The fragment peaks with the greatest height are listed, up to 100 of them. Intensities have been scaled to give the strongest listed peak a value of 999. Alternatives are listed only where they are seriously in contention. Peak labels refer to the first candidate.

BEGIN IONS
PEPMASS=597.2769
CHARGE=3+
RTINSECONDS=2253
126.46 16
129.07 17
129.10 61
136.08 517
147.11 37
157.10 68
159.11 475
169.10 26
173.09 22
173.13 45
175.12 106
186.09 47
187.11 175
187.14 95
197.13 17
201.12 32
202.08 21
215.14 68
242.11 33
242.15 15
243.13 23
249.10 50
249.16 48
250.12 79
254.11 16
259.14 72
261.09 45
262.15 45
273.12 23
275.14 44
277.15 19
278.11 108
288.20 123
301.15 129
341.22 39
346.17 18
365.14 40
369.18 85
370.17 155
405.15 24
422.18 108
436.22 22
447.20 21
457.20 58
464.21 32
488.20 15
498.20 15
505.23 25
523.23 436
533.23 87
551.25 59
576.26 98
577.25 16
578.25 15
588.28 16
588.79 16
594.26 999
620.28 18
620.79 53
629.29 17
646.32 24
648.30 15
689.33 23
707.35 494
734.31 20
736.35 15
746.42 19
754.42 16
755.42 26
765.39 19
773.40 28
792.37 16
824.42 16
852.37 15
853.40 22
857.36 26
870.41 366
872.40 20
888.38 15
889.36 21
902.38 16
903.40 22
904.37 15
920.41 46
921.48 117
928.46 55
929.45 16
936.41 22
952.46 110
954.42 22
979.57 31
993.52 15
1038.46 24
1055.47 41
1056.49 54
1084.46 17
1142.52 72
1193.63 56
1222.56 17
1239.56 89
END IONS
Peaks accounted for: immonium Y (136.08) | a2 (159.11) | b2-H2O (169.10) | int AT (173.09) | y1 (175.12) | int GQ (186.09) | b2 (187.11) | int PSG (242.11) | int YL-CO (249.16) | int NY-CO (250.12) | y2 (262.15) | int SGQ (273.12) | int YL (277.15) | int NY (278.11) | b3 (301.15) | int NYS (365.14) | int PSGQ (370.17) | y3-NH3 (405.15) | y3 (422.18) | a4 (436.22) | b4 (464.21) | y4 (523.23) | b5-H2O (533.23) | b5 (551.25) | y5-H2O (576.26) | y5 (594.26) | int PSGQYL (646.32) | b6 (648.30) | y6 (707.35) | y7 (870.41) | b9 (920.41) | y9-NH3 (1038.46) | y10 (1142.52)
Match: SVNYSPSGQYLATC(cam)SR (confidence 0.99)
PTMs: carbamidomethylation on C14; Molecular formula: C75H116N22O27S; Theoretical neutral mass: 1788.8101 Da; Bonds covered: 12 of 15; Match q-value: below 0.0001; Protein match: Probable cytosolic iron-sulfur protein assembly protein 1 (CIA1, A0A8S8ZK67)

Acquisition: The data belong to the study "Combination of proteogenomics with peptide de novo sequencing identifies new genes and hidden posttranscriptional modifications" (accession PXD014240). The sample is from Sordaria macrospora. The sample: strain: R19027 (wild type); genotype: wild type; genome: PRJNA391581; material: mycelium; time: 7 days; medium: BMM liquid medium; method: trypsin digestion, pH 8. Proteolytic enzyme: trypsin.